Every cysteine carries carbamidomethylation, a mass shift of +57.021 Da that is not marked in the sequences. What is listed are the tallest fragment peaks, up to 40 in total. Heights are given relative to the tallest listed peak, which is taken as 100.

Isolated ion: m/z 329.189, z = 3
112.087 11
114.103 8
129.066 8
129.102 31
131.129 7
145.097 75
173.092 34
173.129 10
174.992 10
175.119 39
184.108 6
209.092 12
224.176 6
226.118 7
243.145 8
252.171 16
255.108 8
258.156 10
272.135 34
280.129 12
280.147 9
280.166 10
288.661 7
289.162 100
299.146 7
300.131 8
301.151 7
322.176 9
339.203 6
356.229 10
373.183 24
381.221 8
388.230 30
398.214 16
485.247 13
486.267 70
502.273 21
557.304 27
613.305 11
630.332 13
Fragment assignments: y1 +R = 175.119, y2 +N = 289.162, y3 +V = 388.230, y4 +N = 502.273, y5 +Q = 630.332, b2 +NK = 243.145, b3 +L = 356.229, y2-NH3 = 272.135, y4-NH3 = 485.247, y5-NH3 = 613.305, b2-NH3 = 226.118, b3-NH3 = 339.203, R-NH3 immonium = 112.087
Candidates, best first:
1) NKLQNVNR (0.99)
Elemental formula: C40H72N16O13
Explained intensity: 40%
Bonds covered: 6 of 7
Protein match: DNA repair protein RAD50 (RAD50, Q92878)
Position in protein: 752-759
Protein's organism: Homo sapiens
Order taken from the database: N1-K2

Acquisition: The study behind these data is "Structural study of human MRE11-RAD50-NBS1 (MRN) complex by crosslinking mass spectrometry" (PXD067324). Taxonomy: Homo sapiens. Sample details: material: purified recombinant MRN complex with ATM and DNA; strain: Expi293F (expression host); treatment: BS3 crosslinking with 80 bp dsDNA, ATP and ATM; extract: in-gel trypsin digest. The enzyme used for digestion was trypsin. For these measurements the instrument was Orbitrap Exploris 480. These are deconvoluted peaks, so an ion of higher charge, the precursor included, can appear at its 1+ m/z.